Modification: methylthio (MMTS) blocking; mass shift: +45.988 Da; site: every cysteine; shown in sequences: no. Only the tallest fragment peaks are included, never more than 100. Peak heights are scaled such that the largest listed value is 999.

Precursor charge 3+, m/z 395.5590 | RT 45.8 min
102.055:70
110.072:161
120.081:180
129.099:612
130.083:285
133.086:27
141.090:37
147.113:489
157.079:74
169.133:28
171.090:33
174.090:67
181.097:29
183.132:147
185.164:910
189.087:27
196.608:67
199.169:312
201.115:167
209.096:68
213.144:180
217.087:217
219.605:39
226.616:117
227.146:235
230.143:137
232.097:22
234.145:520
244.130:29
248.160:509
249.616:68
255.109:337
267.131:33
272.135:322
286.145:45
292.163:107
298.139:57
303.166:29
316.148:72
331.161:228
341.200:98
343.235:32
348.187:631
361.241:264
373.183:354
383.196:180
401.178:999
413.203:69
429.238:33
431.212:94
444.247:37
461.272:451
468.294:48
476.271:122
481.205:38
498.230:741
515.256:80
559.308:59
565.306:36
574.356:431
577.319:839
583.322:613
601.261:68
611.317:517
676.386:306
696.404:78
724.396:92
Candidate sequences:
1) DREPILINSK 0.99
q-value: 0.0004
Precursor neutral mass: 1183.655 Da
Order not shown by the fragments: D1-R2
Identified fragments: 147.113 -> y1, 234.145 -> y2, 348.187 -> y3, 461.272 -> y4, 574.356 -> y5, 272.135 -> b2, 401.178 -> b3, 498.230 -> b4, 249.616 -> b4²⁺, 611.317 -> b5, 724.396 -> b6, 476.271 -> b8²⁺, 331.161 -> y3-NH3, 444.247 -> y4-NH3, 255.109 -> b2-NH3, 481.205 -> b4-NH3, 373.183 -> a3, 583.322 -> a5, 696.404 -> a6, 102.055 -> imm(E)

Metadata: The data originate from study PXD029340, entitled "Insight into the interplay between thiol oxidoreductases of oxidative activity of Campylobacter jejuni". Species of origin: Campylobacter jejuni subsp. jejuni 81116. Experimental condition: strain: 81116; genome: CP000814; material: cells; extract: periplasmic proteins (osmotic shock, TCA precipitation); medium: BHI with 5% fetal bovine serum; time: 16-18 h; setting: microaerobic, 37 °C. Digested with trypsin. Data acquired on Q Exactive.